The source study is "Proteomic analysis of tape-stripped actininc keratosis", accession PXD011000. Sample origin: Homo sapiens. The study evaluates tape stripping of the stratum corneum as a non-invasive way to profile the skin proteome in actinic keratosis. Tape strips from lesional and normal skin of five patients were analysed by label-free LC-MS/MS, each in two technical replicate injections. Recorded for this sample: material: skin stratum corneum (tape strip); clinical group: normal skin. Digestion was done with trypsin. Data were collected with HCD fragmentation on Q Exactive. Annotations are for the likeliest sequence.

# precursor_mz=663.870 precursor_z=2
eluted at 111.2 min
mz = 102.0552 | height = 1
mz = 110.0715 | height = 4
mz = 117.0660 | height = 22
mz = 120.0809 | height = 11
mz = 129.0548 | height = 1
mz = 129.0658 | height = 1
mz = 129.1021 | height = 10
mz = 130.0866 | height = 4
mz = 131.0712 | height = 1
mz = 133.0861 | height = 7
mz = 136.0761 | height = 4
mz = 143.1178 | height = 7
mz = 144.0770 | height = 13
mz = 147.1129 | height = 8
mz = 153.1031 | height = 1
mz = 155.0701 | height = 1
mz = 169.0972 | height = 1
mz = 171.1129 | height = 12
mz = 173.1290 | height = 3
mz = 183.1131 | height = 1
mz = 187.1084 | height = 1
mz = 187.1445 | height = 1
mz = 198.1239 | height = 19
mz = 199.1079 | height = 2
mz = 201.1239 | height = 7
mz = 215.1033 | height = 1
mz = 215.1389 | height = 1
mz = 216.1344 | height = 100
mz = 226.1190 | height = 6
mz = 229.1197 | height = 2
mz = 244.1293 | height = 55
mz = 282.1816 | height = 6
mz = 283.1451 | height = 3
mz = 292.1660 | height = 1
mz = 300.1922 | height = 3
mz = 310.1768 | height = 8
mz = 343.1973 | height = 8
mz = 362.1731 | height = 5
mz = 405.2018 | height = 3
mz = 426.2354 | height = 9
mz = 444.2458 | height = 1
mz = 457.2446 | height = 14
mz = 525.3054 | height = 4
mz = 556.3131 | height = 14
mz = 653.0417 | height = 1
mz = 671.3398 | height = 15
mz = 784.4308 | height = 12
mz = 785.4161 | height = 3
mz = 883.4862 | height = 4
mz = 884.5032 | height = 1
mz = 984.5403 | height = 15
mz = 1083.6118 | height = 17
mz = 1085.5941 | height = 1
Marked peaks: 147.1129 [y_1 +K] | 310.1768 [y_2 +Y] | 457.2446 [y_3 +F] | 556.3131 [y_4 +V] | 671.3398 [y_5 +D] | 784.4308 [y_6 +I] | 883.4862 [y_7 +V] | 984.5403 [y_8 +T] | 1083.6118 [y_9 +V] | 244.1293 [b_2 +(+57.02)-SV] | 343.1973 [b_3 +V] | 444.2458 [b_4 +T] | 129.1021 [y_1-H2O] | 130.0866 [y_1-NH3] | 292.1660 [y_2-H2O] | 226.1190 [b_2-H2O] | 426.2354 [b_4-H2O] | 525.3054 [b_5-H2O] | 117.0660 [a_1] | 216.1344 [a_2] | 173.1290 [internal-VT-CO] | 183.1131 [internal-VT-H2O] | 187.1084 [internal-DV-CO] | 201.1239 [internal-VT] | 215.1033 [internal-DV] | 229.1197 [internal-ID] | 282.1816 [internal-VVT-H2O] | 300.1922 [internal-VVT] | 362.1731 [internal-DVF] | 120.0809 [immonium F] | 136.0761 [immonium Y]
Peptide matches:
1) (+57.02)-SVVTVIDVFYK (prob. 70%)
2) none of these (prob. 30%)